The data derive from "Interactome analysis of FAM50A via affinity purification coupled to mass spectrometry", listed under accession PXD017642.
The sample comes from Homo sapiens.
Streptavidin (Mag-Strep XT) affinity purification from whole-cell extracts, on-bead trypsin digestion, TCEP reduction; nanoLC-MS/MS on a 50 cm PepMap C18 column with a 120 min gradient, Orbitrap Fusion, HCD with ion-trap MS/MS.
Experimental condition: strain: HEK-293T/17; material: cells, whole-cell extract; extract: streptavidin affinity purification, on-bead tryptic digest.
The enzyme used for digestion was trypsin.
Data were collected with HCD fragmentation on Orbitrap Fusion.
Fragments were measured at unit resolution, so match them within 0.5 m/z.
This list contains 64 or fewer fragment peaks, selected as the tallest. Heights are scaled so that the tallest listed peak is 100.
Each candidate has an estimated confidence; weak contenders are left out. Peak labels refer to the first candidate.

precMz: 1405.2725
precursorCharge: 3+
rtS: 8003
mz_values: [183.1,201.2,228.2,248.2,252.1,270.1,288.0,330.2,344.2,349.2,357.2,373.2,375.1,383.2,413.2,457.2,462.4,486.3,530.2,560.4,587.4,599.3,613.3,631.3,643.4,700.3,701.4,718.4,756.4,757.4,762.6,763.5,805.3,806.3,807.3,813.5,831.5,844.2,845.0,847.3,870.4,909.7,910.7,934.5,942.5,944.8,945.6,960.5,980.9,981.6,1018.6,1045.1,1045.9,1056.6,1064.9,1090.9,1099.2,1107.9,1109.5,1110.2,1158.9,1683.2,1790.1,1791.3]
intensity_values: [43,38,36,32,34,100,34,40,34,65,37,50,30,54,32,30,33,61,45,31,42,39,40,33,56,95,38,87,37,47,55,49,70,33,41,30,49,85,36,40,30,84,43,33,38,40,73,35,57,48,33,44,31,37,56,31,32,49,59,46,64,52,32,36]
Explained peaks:
248.2,y2
349.2,y3
462.4,y4
1045.1,y17(2+)
1109.5,y18(2+)
1790.1,y30(2+)
201.2,b2
288.0,b3
Suggested sequence: ISSLSFTLEEEEEGGEEEEEAAMYEEEMEREEITTK selected as M+1 (confidence 0.35)
Neutral mass: 4212.796 Da (M+1 peak)